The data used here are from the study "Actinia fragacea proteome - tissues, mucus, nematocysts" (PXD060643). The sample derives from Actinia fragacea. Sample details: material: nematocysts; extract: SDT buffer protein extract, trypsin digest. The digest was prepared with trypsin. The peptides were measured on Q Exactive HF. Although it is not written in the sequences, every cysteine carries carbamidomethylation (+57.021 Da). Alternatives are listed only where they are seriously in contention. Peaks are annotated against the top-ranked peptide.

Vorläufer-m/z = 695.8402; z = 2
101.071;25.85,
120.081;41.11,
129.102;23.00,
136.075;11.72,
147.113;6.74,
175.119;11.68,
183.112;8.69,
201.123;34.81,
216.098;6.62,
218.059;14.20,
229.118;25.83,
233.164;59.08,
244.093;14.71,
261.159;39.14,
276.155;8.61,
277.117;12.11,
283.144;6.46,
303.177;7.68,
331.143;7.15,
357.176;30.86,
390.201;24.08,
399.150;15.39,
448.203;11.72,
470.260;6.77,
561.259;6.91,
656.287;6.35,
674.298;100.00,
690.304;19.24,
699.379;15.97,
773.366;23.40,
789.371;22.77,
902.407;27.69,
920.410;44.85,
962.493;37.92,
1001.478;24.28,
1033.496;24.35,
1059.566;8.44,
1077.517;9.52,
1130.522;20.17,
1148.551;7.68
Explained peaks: [(147.113, "y1"), (276.155, "y2"), (448.203, "y4"), (674.298, "y6"), (773.366, "y7"), (902.407, "y8"), (1001.478, "y9"), (1130.522, "y10"), (261.159, "b2"), (390.201, "b3"), (129.102, "y1-H2O"), (656.287, "y6-H2O"), (233.164, "a2"), (201.123, "int. EV-CO"), (229.118, "int. EV"), (277.117, "int. FE"), (399.150, "int. PEGD"), (120.081, "imm. F")]
Likeliest peptide: LFEVEVPEGDEK
Match confidence: confident, 99%
Calculated mass: 1389.6664 Da
Share of listed intensity explained: 59%
Cleavages seen: 8 of 11
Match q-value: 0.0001
Neutral mass: 1389.666 Da
Order not shown by the fragments: L1-F2, P7-E8, G9-D10